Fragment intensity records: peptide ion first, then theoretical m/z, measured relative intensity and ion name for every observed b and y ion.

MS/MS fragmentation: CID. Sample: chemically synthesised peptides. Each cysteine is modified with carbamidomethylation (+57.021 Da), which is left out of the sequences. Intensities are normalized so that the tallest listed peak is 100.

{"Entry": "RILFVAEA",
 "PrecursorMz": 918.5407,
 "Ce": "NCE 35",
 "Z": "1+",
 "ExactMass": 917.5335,
 "mz": [270.192, 383.277, 530.345, 536.271, 629.413, 700.450, 762.440, 829.493],
 "intensity": [1, 3, 7, 1, 12, 17, 1, 100],
 "ion": ["b2", "b3", "b4", "y5", "b5", "b6", "y7", "b7"]}

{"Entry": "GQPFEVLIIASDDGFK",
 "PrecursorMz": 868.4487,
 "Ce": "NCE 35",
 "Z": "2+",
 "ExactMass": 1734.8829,
 "mz": [351.203, 430.208, 466.230, 559.251, 581.257, 658.320, 668.289, 739.326, 771.404, 775.909, 839.938, 852.410, 884.488, 965.494, 997.572, 1068.609, 1078.578, 1155.641, 1177.646, 1270.668, 1306.689, 1385.695, 1442.716, 1453.757, 1550.810, 1589.785],
 "intensity": [4, 1, 4, 5, 16, 14, 59, 55, 22, 100, 2, 53, 26, 37, 38, 39, 30, 12, 16, 2, 7, 3, 1, 2, 23, 5],
 "ion": ["y3", "b4", "y4", "b5", "y5", "b6", "y6", "y7", "b7", "y14(2+)", "y15(2+)", "y8", "b8", "y9", "b9", "b10", "y10", "b11", "y11", "b12", "y12", "b13", "b14", "y13", "y14", "b15"]}

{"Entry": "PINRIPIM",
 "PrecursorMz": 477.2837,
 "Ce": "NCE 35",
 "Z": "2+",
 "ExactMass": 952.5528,
 "mz": [150.058, 211.144, 241.148, 263.142, 297.690, 325.187, 346.216, 360.195, 402.758, 428.757, 481.288, 594.372, 629.380, 691.425, 743.423, 804.509, 856.507],
 "intensity": [8, 28, 1, 3, 4, 2, 89, 44, 100, 3, 3, 89, 3, 2, 44, 33, 5],
 "ion": ["y1", "b2", "b4(2+)", "y2", "b5(2+)", "b3", "b6(2+)", "y3", "b7(2+)", "y7(2+)", "b4", "b5", "y5", "b6", "y6", "b7", "y7"]}

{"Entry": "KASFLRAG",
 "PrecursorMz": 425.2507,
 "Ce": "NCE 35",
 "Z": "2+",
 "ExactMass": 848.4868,
 "mz": [200.139, 287.171, 303.178, 325.685, 352.216, 387.735, 416.262, 434.240, 547.324, 563.330, 650.362, 703.425, 721.399],
 "intensity": [9, 2, 5, 2, 7, 4, 44, 1, 3, 14, 86, 6, 100],
 "ion": ["b2", "b3", "y3", "y6(2+)", "b6(2+)", "b7(2+)", "y4", "b4", "b5", "y5", "y6", "b6", "y7"]}

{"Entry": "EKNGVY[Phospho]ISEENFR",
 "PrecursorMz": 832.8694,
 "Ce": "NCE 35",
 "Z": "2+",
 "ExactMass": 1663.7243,
 "mz": [258.145, 322.187, 372.188, 386.157, 391.177, 429.209, 436.230, 442.699, 447.719, 486.215, 528.278, 550.737, 565.273, 569.234, 615.258, 618.768, 647.279, 672.279, 694.315, 704.301, 745.814, 768.348, 771.307, 781.348, 884.391, 894.432, 971.423, 1100.466, 1137.461, 1229.509, 1236.530, 1293.551, 1343.552, 1407.594, 1490.620, 1535.689],
 "intensity": [10, 7, 3, 12, 6, 9, 13, 12, 2, 12, 7, 1, 67, 4, 4, 9, 15, 6, 24, 31, 20, 41, 38, 100, 20, 53, 16, 4, 79, 5, 15, 36, 3, 27, 10, 2],
 "ion": ["b2", "y2", "b3", "b6(2+)", "y6(2+)", "b4", "y3", "b7(2+)", "y7(2+)", "b8(2+)", "b5", "b9(2+)", "y4", "y8(2+)", "b10(2+)", "y9(2+)", "y10(2+)", "b11(2+)", "y5", "y11(2+)", "b12(2+)", "y12(2+)", "b6", "y6", "b7", "y7", "b8", "b9", "y8", "b10", "y9", "y10", "b11", "y11", "b12", "y12"]}

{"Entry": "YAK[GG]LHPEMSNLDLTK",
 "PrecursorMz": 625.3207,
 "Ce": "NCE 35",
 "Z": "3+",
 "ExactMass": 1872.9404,
 "mz": [235.108, 248.160, 361.245, 476.271, 477.246, 542.766, 574.287, 586.282, 589.356, 590.330, 642.816, 643.303, 699.845, 703.398, 727.389, 757.359, 790.430, 813.901, 820.427, 855.946, 864.425, 921.471, 1050.514, 1147.566],
 "intensity": [7, 2, 7, 3, 26, 4, 87, 3, 4, 6, 5, 6, 33, 3, 32, 14, 8, 4, 100, 19, 6, 13, 2, 11],
 "ion": ["b2", "y2", "y3", "y4", "b3", "b8(2+)", "y10(2+)", "b9(2+)", "y5", "b4", "y11(2+)", "b10(2+)", "b11(2+)", "y6", "b5", "b12(2+)", "y7", "b13(2+)", "y13(2+)", "y14(2+)", "b14(2+)", "y8", "y9", "y10"]}

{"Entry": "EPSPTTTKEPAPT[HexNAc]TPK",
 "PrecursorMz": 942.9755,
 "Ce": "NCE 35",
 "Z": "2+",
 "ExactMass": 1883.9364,
 "mz": [586.314, 714.330, 746.393, 786.412, 817.430, 821.396, 829.928, 842.425, 869.923, 878.454, 914.483, 971.468, 1043.526, 1139.558, 1171.620, 1272.668, 1373.716, 1641.785],
 "intensity": [1, 2, 6, 9, 1, 2, 9, 100, 2, 54, 15, 4, 6, 5, 4, 2, 1, 2],
 "ion": ["y9(2+)", "b7", "y5", "y13(2+)", "y6", "b14(2+)", "y14(2+)", "b8", "b15(2+)", "y15(2+)", "y7", "b9", "y8", "b11", "y9", "y10", "y11", "b14"]}

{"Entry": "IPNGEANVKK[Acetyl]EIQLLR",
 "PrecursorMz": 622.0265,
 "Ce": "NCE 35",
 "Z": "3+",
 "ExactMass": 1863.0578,
 "mz": [401.287, 471.293, 529.346, 535.340, 547.304, 584.874, 611.825, 641.896, 642.430, 668.367, 677.414, 696.331, 741.936, 770.446, 771.472, 788.938, 795.400, 827.468, 875.994, 923.495, 941.578],
 "intensity": [2, 3, 4, 4, 2, 100, 2, 1, 5, 2, 7, 10, 2, 12, 8, 1, 2, 28, 21, 1, 5],
 "ion": ["y3", "y7(2+)", "y4", "y8(2+)", "b10(2+)", "y9(2+)", "b11(2+)", "y10(2+)", "y5", "b12(2+)", "y11(2+)", "b7", "y12(2+)", "y13(2+)", "y6", "b14(2+)", "b8", "y14(2+)", "y15(2+)", "b9", "y7"]}

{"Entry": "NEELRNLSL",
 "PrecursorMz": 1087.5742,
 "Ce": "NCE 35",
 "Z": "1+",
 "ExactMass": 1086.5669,
 "mz": [373.135, 486.219, 602.362, 642.321, 715.446, 756.363, 844.489, 869.448, 956.480, 973.531],
 "intensity": [4, 3, 13, 17, 100, 12, 54, 8, 17, 9],
 "ion": ["b3", "b4", "y5", "b5", "y6", "b6", "y7", "b7", "b8", "y8"]}